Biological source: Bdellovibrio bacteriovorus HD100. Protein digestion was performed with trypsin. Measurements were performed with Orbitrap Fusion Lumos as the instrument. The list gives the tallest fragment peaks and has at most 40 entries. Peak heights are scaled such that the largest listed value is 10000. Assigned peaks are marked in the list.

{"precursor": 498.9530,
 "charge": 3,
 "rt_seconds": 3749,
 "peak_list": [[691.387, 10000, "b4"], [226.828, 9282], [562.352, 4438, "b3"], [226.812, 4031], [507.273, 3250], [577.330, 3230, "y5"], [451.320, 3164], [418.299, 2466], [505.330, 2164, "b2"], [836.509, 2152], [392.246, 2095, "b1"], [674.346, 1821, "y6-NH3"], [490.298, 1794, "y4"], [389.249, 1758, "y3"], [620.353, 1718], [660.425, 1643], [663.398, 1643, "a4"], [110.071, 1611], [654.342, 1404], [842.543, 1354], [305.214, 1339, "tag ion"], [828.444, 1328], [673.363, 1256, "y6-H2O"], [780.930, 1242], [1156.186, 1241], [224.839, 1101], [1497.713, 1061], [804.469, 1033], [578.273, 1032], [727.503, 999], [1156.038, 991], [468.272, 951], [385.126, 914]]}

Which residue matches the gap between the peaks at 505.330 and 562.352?
The interval measures 57.022 and matches glycine (G), residue mass 57.021.

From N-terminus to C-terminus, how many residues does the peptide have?
Its length is 11 residues.

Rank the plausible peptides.
* (tmtpro)-SLGELNSTLTR	confident

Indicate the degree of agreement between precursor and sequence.
Compared with the calculated m/z (498.9531), the error amounts to -0.2 ppm.

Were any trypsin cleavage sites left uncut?
Count: 0.

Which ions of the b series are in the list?
b1, b2, b3 and b4.

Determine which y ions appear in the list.
y3, y4 and y5.